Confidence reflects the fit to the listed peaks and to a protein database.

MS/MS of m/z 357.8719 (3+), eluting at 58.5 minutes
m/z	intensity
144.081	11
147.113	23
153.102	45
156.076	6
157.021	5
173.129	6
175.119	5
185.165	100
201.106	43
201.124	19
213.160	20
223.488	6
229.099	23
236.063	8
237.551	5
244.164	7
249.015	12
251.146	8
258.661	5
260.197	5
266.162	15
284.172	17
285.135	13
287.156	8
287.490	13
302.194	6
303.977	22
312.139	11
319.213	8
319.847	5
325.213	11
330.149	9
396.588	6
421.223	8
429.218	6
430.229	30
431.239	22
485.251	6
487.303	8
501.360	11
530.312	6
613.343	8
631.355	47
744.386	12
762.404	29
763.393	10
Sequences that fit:
1. LVPMTVFHK (99%)
PTMs: none | Monoisotopic mass: 1070.5947 Da | Explained intensity: 68% | Source protein: Prolyl endopeptidase (PREPL, F1MZK8) | Taxon: Bos taurus
Explained peaks:
144.081	11	none
147.113	23	y_1
153.102	45	none
156.076	6	none
157.021	5	none
173.129	6	int TV-CO
175.119	5	none
185.165	100	a_2
201.106	43	int PM-CO
201.124	19	int TV
213.160	20	b_2
223.488	6	none
229.099	23	int PM
236.063	8	none
237.551	5	none
244.164	7	none
249.015	12	none
251.146	8	none
258.661	5	none
260.197	5	none
266.162	15	y_2-H2O
284.172	17	y_2
285.135	13	int FH
287.156	8	y_7+++
287.490	13	none
302.194	6	none
303.977	22	none
312.139	11	int PMT-H2O
319.213	8	none
319.847	5	none
325.213	11	none
330.149	9	int PMT
396.588	6	none
421.223	8	y_7-H2O++
429.218	6	int VPMT
430.229	30	y_7++
431.239	22	y_3
485.251	6	int TVFH
487.303	8	none
501.360	11	none
530.312	6	y_4
613.343	8	y_5-H2O
631.355	47	y_5
744.386	12	y_6-H2O
762.404	29	y_6
763.393	10	none

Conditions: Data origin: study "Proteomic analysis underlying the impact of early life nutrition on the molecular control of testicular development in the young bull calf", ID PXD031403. The sample was taken from Bos taurus. Sample conditions: material: testes parenchyma. Enzyme: trypsin. Acquisition: HCD on Q Exactive.